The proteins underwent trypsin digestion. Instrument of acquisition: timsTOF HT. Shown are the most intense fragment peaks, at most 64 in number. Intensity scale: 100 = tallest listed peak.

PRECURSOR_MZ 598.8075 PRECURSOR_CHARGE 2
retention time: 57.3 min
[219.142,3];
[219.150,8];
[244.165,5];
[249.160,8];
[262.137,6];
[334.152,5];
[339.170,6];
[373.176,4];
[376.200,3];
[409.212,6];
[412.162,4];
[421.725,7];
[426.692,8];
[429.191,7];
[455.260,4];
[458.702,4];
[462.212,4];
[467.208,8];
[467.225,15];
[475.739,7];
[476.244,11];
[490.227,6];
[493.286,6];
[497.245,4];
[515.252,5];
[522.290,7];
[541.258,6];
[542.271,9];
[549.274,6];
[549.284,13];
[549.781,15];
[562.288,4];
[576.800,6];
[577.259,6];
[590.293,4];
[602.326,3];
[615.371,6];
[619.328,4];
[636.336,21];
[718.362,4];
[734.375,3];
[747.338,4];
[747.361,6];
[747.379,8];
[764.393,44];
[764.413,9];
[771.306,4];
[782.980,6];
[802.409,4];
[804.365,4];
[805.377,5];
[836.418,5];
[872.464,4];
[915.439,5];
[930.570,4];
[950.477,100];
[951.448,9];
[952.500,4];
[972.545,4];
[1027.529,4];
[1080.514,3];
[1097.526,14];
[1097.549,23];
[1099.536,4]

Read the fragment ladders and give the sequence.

Charge 2+ and m/z 598.8075 put the neutral mass of the precursor at 1195.600 Da.

Here is the y series, read from the C-terminus and starting from water plus a proton (19.018):
y2 262.137: +243.119 = a gap consistent with D + K, or G + W, or R + S
y3 409.212: +147.075 = F
y4 522.290: +113.078 = L/I
y5 636.336: +114.046 = N
y6 764.393: +128.057 = Q
y7 950.477: +186.084 = W
y8 1097.549: +147.072 = F
From the last y ion to the whole peptide (MH+): 99.06 = V

Result: VFWQNLF[243.119 Da], incomplete where a mass is shown. Mass does not tell L from I, so L stands for either.

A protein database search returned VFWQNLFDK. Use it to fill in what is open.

DK weighs 243.122, for the gap of 243.119.
Whole peptide: calculated 1195.603 Da, measured 1195.600.

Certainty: 99%
Annotation: 950.477: y7, 764.393: y6, 1097.549: y8, 636.336: y5, 467.225: y7-NH3++, 542.271: internal WQNL, 219.150: a2, 475.739: y7++, 522.290: y4, 429.191: internal WQN, 409.212: y3, 747.361: y6-NH3, 490.227: internal NLFD, 549.274: y8++, 262.137: y2, 462.212: internal FWQ, 590.293: precursor-NH3++, 1080.514: y8-NH3